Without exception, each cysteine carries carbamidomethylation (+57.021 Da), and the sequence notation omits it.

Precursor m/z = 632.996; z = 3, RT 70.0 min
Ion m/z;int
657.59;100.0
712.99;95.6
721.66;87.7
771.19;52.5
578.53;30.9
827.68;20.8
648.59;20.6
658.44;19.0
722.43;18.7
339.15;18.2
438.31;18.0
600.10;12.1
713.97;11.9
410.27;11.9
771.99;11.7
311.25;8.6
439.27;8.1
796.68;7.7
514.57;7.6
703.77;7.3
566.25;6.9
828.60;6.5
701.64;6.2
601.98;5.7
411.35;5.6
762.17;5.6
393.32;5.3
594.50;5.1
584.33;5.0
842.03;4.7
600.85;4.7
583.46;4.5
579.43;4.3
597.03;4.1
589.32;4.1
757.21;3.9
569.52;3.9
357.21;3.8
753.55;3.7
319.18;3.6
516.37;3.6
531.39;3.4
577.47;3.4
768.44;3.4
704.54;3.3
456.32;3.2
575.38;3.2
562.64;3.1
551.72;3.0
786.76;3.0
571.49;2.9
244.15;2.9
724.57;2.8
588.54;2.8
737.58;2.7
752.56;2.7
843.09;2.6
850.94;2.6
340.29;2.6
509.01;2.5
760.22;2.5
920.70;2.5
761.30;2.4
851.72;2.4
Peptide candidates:
* ENLVQGTPTSLFYKN[Deamidated]GK, 0.85
Mods: deamidation on N15; Chemical formula: C85H133N21O28; Calculated monoisotopic mass: 1895.9629 Da; Explained intensity: 50%; From protein: Thioredoxin (trxA, Q600Q8); Location: 69-85
Explained peaks: 244.15 = b2+ | 319.18 = y3+ | 339.15 = b3-H2O+ | 357.21 = b3+ | 438.31 = b4-H2O+ | 456.32 = b4+ | 578.53 = y10++ | 584.33 = b5+ | 648.59 = y12-H2O++ | 657.59 = y12++ | 721.66 = y13++ | 771.19 = y14++ | 827.68 = y15++

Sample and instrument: The study covers Mesomycoplasma hyopneumoniae 232 and Mycoplasma feriruminatoris. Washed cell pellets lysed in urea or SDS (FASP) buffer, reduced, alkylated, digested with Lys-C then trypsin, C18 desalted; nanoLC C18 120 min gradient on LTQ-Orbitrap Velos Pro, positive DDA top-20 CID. Conditions of this sample: strain: 232; material: cells; medium: Hayflick medium without glucose with 0.5% sodium pyruvate; time: 48 h growth. The protein sample was treated with trypsin for digestion. Spectra from LTQ Orbitrap Velos, fragmentation method CID. The fragment scans are low resolution (about ±0.5 m/z).